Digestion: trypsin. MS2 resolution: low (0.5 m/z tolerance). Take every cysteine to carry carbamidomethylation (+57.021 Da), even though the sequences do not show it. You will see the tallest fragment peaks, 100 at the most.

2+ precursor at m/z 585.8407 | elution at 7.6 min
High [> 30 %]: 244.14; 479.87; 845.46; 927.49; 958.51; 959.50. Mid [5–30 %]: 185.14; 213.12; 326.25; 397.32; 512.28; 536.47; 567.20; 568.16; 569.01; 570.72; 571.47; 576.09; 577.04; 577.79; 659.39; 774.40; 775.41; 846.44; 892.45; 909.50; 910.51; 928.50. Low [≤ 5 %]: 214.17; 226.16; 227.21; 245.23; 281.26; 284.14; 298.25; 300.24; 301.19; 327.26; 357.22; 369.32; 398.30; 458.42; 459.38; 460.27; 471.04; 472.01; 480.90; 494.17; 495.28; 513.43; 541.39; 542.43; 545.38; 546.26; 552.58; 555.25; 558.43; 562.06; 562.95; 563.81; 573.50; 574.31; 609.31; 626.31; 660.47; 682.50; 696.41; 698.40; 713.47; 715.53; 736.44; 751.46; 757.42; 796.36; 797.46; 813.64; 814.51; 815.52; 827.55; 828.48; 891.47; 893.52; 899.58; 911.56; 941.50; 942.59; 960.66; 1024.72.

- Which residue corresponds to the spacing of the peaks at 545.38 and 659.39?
  It works out to 114.01, which fits asparagine (N) (residue mass 114.04).

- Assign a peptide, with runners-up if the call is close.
  1. VILADNSTIPK (prob. 0.99)

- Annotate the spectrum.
  244.14 (y2+), 357.22 (y3+), 545.38 (y5+), 659.39 (y6+), 774.40 (y7+), 845.46 (y8+), 958.51 (y9+), 479.87 (y9++), 536.47 (y10++), 213.12 (b2+), 326.25 (b3+), 397.32 (b4+), 512.28 (b5+), 814.51 (b8+), 927.49 (b9+), 226.16 (y2-H2O+), 828.48 (y8-NH3+), 941.50 (y9-NH3+), 796.36 (b8-H2O+), 909.50 (b9-H2O+), 185.14 (a2+), 369.32 (a4+), 577.04 (precursor-H2O++), 398.30 (b4+ 13C), 513.43 (b5+ 13C), 546.26 (y5+ 13C), 660.47 (y6+ 13C), 775.41 (y7+ 13C), 815.52 (b8+ 13C), 846.44 (y8+ 13C), 928.50 (b9+ 13C), 942.59 (y9-NH3+ 13C), 959.50 (y9+ 13C)

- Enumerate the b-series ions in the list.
  b2, b3, b4, b5, b8 and b9.

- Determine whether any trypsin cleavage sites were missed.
  None were missed.